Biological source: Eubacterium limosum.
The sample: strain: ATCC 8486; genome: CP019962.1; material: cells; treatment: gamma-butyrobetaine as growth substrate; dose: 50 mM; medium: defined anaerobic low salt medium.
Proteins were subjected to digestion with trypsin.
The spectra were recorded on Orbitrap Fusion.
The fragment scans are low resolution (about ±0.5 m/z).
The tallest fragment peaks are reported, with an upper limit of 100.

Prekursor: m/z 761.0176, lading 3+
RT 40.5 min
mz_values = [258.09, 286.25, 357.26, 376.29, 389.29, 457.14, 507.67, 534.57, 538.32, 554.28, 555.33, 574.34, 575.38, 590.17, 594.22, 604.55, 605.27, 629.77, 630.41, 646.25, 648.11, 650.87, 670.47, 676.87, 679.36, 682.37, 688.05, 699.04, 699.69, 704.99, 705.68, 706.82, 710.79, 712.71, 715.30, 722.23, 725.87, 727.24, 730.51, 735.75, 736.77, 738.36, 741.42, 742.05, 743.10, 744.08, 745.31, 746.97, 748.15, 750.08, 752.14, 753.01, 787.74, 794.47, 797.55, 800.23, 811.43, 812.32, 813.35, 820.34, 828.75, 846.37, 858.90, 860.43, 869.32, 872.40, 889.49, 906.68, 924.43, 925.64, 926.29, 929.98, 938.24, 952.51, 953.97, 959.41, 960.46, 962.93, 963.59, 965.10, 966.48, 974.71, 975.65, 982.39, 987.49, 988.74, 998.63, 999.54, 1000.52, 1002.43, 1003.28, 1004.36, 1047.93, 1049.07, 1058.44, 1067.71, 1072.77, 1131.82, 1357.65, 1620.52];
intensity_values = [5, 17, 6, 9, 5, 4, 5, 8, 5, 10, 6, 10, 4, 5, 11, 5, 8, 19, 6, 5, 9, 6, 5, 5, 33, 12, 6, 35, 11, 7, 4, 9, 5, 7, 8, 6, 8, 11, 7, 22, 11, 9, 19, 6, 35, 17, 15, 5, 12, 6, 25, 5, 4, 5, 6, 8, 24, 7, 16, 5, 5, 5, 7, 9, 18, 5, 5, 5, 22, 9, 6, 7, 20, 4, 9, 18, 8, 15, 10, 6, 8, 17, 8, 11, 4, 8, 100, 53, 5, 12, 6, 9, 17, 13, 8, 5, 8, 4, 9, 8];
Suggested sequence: DAVADC(+57.02)DLVVEAVLEQM(+15.99)EMK 0.75; or DAVADC(+57.02)DLVVEAVLEQMEM(+15.99)K 0.20
Organism: Eubacterium limosum
Observed mass: 2280.031 Da
Fragment annotation for the leading candidate:
b3	286.25
b4	357.26
y3-18	389.29
y4	554.28
b11^2+	594.22
b12^2+	629.77
b13-18^2+	670.47
b13^2+	679.36
y5	682.37
y6-17	794.47
y6	811.43
y6 iso1	812.32
b8	860.43
y7	924.43
b17^2+	938.24
y16-18^2+	953.97
b9	959.41
b9 iso1	960.46
y16^2+	962.93
y17^2+	998.63
b18^2+	1002.43
y18^2+	1047.93
b13	1357.65